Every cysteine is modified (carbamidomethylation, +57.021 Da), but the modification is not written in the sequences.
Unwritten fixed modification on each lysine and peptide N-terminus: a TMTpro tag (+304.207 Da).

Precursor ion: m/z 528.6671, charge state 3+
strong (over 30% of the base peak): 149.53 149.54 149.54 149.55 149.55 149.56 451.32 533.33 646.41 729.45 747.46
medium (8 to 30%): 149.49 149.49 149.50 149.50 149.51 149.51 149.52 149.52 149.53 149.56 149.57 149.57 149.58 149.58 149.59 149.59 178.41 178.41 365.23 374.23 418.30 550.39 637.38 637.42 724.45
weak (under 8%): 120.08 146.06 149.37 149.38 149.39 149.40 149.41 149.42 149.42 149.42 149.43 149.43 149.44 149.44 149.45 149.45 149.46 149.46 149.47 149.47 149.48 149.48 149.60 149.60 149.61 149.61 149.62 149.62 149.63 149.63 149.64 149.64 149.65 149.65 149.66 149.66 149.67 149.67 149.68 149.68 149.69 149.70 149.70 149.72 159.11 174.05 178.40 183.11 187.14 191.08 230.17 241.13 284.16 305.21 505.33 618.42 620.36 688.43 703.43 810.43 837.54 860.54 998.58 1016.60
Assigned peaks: 451.32 (y1), 533.33 (b2), 747.46 (b4), 646.41 (b3), 729.45 (b4-H2O), 550.39 (y2), 724.45 (y4), 418.30 (b1), 637.42 (y3), 305.21 (tag ion), 1016.60 (b7-H2O), 505.33 (a2), 860.54 (b5), 618.42 (a3), 837.54 (y5)
Best hit: IDITLSSVK (very strong, 99%)
PTMs: only the fixed ones
Elemental formula: C59[13C]14H128N12[15N]4O21
Calculated monoisotopic mass: 1582.9791 Da
Precursor mass error: +0.2 ppm
Share of listed intensity explained: 25%
Taxon: Homo sapiens
Precursor neutral mass: 1582.979 Da

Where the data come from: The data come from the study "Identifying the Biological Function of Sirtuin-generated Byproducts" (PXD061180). Sample organism: Homo sapiens. Conditions of this sample: strain: HCT116; material: cell lysate; extract: soluble fraction after 48-58 °C heat gradient; multiplexed treatments: water control, O-acetyl-ADP-ribose, ADP-ribose, nicotinamide, NAD, AMP (1 mM each). The digestion used trypsin. These are HCD spectra acquired on Orbitrap Fusion Lumos.